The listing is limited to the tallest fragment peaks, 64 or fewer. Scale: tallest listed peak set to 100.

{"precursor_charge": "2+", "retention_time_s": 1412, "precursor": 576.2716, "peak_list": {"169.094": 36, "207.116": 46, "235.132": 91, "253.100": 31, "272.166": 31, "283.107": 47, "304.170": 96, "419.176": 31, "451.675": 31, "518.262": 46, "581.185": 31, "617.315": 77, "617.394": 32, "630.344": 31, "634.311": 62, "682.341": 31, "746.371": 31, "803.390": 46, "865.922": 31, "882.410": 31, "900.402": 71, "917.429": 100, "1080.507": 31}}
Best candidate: SFNGEVVDER, probability 99%
Precursor mass error: +2.8 ppm
Bond coverage: 7 of 9
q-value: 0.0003
Neutral mass: 1150.529 Da
Peak assignments: a2+ (207.116) | y2+ (304.170) | y3+ (419.176) | y4+ (518.262) | y5+ (617.315) | y6+ (746.371) | y7+ (803.390) | y8-NH3+ (900.402) | y8+ (917.429)

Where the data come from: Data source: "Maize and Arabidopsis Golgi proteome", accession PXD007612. The study covers Arabidopsis thaliana and Zea mays. Enzymatic digestion was performed using trypsin. MS used: TripleTOF 5600.